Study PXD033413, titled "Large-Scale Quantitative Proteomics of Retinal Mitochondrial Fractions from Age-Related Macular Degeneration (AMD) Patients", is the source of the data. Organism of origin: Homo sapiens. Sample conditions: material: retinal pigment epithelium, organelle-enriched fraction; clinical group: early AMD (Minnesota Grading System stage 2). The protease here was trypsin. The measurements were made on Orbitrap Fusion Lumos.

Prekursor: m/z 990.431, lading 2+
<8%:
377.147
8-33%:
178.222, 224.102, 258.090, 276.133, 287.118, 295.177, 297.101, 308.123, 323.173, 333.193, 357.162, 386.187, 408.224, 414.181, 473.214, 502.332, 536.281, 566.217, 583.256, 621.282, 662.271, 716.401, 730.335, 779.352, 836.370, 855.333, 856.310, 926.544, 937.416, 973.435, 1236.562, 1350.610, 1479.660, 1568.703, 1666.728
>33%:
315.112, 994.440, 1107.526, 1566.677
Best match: GPC[+57.0215]VSENEIGTGGTC[+57.0215]QWK, probability 99%
Mods: carbamidomethylation on C3 and carbamidomethylation on C15
Monoisotopic mass: 1978.8513 Da
Intensity explained: 68%
Cleavages seen: 12 of 17
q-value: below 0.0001
Protein match: Protein transport protein Sec23A (SEC23A, Q15436)
Organism: Homo sapiens
Neutral mass: 1978.847 Da
Stretches of unproven order: G1-C3, G13-T14, C15-Q16, W17-K18
Fragment matches:
333.19,y2
621.28,y4
779.35,y6
836.37,y7
937.42,y8
994.44,y9
1107.53,y10
1236.56,y11
1350.61,y12
1479.66,y13
1566.68,y14
315.11,b3
414.18,b4
297.10,b3-H2O
855.33,b8-H2O
856.31,b8-NH3
287.12,a3
386.19,a4
258.09,int PC[+57.0215]
357.16,int PC[+57.0215]V